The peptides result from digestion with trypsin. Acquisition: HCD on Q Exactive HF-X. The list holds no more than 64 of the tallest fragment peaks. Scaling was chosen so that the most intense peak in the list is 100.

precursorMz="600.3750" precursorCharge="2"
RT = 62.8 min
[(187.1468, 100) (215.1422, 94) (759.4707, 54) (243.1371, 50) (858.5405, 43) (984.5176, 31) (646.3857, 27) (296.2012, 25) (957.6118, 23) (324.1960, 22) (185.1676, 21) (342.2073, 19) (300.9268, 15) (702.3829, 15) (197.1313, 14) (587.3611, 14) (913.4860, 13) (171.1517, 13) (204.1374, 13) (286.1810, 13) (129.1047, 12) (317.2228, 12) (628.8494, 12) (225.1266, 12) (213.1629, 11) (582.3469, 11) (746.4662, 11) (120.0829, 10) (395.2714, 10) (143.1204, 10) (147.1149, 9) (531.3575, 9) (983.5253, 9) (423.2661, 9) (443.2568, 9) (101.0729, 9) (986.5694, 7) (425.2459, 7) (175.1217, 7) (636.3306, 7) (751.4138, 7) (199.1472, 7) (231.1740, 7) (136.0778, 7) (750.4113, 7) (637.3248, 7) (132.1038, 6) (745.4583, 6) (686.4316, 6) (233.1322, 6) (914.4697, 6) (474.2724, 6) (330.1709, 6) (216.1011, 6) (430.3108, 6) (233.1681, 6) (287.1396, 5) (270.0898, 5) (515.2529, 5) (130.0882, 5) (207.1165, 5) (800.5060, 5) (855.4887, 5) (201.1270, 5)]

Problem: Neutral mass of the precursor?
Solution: The calculation (m/z − 1.00728) × 2 returns 1198.735 Da.

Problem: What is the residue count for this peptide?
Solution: Number of residues: 11.

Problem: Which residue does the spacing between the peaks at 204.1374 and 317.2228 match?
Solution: Delta = 113.0854; match: leucine or isoleucine (L/I) (residue mass 113.0841).

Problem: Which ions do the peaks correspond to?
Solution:
- 147.1149: y1
- 204.1374: y2
- 317.2228: y3
- 430.3108: y4
- 531.3575: y5
- 646.3857: y6
- 759.4707: y7
- 858.5405: y8
- 957.6118: y9
- 243.1371: b2
- 342.2073: b3
- 129.1047: y1-H2O
- 130.0882: y1-NH3
- 225.1266: b2-H2O
- 324.1960: b3-H2O
- 423.2661: b4-H2O
- 215.1422: a2
- 171.1517: internal-VV-CO
- 185.1676: internal-LV-CO
- 199.1472: internal-VV
- 213.1629: internal-LV
- 330.1709: internal-LN(+0.98)T
- 443.2568: internal-LN(+0.98)TL

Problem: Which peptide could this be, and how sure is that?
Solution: ELVVLN(+0.98)TLLGK
P(correct): 0.99
Could also be: none close

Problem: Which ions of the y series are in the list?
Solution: y1, y2, y3, y4, y5, y6, y7, y8 and y9.

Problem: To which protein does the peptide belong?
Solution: Catabolite control protein A (ccpA, A0A1D2KYW2, Brochothrix thermosphacta), residues 105 to 115.

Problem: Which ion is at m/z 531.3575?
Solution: Ion: y5. m/z: 531.3575. Corresponds to the last 5 residues (TLLGK), charge 1+.

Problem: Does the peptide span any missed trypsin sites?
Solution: Zero.